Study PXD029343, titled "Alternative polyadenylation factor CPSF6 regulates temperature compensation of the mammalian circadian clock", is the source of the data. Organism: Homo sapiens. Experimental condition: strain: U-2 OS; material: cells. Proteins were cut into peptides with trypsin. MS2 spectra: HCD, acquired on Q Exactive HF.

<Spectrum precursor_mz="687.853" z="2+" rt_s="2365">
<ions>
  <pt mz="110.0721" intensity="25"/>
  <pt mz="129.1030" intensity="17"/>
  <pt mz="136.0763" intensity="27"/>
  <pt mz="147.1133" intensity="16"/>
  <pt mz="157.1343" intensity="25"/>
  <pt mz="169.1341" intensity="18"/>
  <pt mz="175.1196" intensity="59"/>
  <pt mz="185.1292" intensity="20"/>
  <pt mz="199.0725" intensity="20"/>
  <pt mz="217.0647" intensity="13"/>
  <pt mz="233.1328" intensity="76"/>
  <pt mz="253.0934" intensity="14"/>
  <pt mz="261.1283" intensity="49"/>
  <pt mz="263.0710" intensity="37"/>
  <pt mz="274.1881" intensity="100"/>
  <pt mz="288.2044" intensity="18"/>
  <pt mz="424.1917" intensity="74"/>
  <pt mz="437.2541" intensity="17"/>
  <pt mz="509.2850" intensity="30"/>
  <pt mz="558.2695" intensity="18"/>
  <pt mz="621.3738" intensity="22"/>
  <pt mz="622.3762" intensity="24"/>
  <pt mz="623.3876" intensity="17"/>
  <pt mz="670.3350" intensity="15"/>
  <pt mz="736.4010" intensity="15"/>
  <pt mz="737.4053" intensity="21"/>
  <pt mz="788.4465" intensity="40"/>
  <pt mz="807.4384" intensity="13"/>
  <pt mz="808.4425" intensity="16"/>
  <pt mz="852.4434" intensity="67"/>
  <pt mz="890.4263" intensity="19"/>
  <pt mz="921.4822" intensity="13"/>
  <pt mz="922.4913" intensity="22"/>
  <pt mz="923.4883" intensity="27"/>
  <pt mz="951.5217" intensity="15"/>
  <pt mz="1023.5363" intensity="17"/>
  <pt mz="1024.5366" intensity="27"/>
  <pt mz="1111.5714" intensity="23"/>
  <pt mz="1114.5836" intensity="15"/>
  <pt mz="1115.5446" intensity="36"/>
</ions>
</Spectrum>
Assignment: M[Oxidation]LYVPVM[Oxidation]PGHAK
Assignment confidence: good, 90%
Monoisotopic mass: 1373.6836 Da
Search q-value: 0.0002
Protein match: Ubiquitin-like modifier-activating enzyme 6 (UBA6, A0AVT1)
Position in protein: 992-1003
Taxon: Homo sapiens
Order taken from the database: M1-L2, P5-M7, P8-A11
What each peak is: 110.0721 [H immonium] | 129.1030 [y1-H2O] | 136.0763 [Y immonium] | 147.1133 [y1] | 233.1328 [a2] | 261.1283 [b2] | 424.1917 [b3] | 509.2850 [y5] | 788.4465 [y8-CH4SO] | 852.4434 [y8] | 1114.5836 [y10]
Probable co-eluting peptide: M[Oxidation]DSTNADALYVR/2 at m/z 686.32, with 175.1196 [y1] | 263.0710 [b2] | 274.1881 [y2] | 437.2541 [y3] | 621.3738 [y5] | 736.4010 [y6] | 807.4384 [y7] | 921.4822 [y8]